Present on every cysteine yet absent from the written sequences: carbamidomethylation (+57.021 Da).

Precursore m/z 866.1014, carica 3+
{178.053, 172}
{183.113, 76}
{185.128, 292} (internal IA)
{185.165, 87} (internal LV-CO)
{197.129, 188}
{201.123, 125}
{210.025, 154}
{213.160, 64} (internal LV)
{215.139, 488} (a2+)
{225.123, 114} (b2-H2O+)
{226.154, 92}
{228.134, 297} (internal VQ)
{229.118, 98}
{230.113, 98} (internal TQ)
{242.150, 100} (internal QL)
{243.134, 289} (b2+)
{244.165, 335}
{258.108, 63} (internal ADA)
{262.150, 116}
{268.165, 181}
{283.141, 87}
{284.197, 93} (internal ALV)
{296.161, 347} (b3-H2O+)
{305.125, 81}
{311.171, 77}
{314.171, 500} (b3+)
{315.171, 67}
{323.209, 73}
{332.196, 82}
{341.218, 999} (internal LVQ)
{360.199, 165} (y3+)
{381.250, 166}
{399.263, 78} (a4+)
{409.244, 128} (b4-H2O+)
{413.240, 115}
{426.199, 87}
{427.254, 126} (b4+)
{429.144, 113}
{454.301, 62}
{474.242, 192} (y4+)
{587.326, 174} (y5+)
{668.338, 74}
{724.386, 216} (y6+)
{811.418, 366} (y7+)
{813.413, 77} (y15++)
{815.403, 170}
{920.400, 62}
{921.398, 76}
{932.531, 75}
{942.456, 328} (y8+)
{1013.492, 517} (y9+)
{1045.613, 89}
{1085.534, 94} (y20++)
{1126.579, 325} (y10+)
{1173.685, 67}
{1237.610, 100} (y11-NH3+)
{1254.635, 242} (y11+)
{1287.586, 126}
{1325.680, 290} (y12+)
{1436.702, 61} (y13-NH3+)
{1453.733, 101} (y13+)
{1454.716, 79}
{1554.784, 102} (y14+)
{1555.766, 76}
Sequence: EIALVQMADATQAQLAMSHLNGQR
Assignment confidence: confident
Modifications: none
Molecular formula: C108H182N34O36S2
Intensity explained: 69%
Protein: Polypyrimidine tract-binding protein 1 (ptbp3.S, A0A8J1M4F2)
Location: 391-414
Organism: Xenopus laevis
Precursor neutral mass: 2595.282 Da
Order not fixed by the main ion series: E1-I2, V5-D9, G22-R24

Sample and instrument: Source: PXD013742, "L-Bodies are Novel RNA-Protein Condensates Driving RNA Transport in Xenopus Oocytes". Origin (species): Xenopus laevis. Sample conditions: material: oocyte lysate, cross-linked, size-exclusion void-volume fractions; time: stage II oocyte. Digestion of the proteins employed trypsin. MS instrument: Q Exactive.